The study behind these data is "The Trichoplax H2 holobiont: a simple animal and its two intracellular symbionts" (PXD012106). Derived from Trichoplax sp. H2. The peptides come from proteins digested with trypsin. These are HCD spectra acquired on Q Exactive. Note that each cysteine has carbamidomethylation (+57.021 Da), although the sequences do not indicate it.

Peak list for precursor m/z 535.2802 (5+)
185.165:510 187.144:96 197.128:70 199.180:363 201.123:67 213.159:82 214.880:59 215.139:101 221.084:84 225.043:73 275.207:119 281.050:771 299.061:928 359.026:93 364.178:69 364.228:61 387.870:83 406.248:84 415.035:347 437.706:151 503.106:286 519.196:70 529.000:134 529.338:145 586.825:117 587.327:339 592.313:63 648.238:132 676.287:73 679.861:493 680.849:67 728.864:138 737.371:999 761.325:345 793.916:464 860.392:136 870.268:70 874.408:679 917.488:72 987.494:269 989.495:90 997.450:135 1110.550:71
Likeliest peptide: ILDRCSEIVIDGEVRPLDDAMKK
Conf.: 0.90
Modifications: only the fixed ones; Formula: C113H194N32O38S2; Error: -1.0 ppm; Intensity explained: 49%; Backbone bonds with an ion: 10 of 22; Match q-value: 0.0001; Precursor neutral mass: 2671.365 Da; Stretches of unproven order: I1-E7, G12-E13, V14-R15, P16-D18, D19-A20
Interpreted peaks: 275.21 y2; 406.25 y3; 592.31 y5; 917.49 y8; 586.83 y10 2+; 679.86 y12 2+; 737.37 y13 2+; 793.92 y14 2+; 874.41 b7; 437.71 b7 2+; 987.49 b8; 728.86 y13-NH3 2+; 364.18 b6-H2O 2+; 199.18 a2; 185.17 IV-CO internal; 213.16 IV internal; 519.20 DRCS internal